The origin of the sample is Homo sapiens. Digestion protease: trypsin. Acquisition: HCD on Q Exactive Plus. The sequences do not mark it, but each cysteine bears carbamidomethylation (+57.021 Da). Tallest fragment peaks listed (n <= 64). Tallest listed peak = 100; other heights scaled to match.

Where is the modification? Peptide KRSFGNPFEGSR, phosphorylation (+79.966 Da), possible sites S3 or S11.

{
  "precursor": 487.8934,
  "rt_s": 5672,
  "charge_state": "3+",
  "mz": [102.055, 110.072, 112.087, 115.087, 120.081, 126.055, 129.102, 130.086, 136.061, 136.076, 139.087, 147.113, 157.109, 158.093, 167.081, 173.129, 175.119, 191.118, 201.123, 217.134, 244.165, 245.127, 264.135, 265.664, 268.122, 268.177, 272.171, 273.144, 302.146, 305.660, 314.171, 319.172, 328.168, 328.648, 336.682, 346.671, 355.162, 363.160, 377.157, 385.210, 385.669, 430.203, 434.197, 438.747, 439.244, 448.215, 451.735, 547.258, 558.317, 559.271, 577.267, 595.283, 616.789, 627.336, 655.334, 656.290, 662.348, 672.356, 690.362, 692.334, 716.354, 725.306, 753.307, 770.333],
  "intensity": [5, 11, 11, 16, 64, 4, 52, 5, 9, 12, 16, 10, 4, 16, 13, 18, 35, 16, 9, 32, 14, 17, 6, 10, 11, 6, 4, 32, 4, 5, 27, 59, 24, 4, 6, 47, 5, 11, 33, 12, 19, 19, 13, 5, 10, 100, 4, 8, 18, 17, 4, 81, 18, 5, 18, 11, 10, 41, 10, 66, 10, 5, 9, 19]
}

Ion(s) y3 at 319.172, y4 at 448.215 and y6 at 692.334: match for S3, no match for S11. Site assignment: S3 (KRS(+79.97)FGNPFEGSR).

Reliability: 0.99
Peak identities:
| m/z | ion |
|---|---|
| 102.055 | Imm-E |
| 112.087 | Imm-R-NH3 |
| 120.081 | Imm-F |
| 157.109 | y1-H2O |
| 158.093 | y1-NH3 |
| 175.119 | y1 |
| 245.127 | y2-NH3 |
| 268.177 | b2-NH3 |
| 302.146 | y3-NH3 |
| 319.172 | y3 |
| 328.648 | b5^2 |
| 336.682 | b6-H3PO4^2 |
| 346.671 | y6^2 |
| 377.157 | b6-NH3^2 |
| 385.210 | b7-H3PO4^2 |
| 385.669 | b6^2 |
| 430.203 | y4-H2O |
| 434.197 | b7^2 |
| 448.215 | y4 |
| 558.317 | b5-H3PO4 |
| 577.267 | y5-H2O |
| 595.283 | y5 |
| 656.290 | b5 |
| 672.356 | b6-H3PO4 |
| 692.334 | y6 |
| 753.307 | b6-NH3 |
| 770.333 | b6 |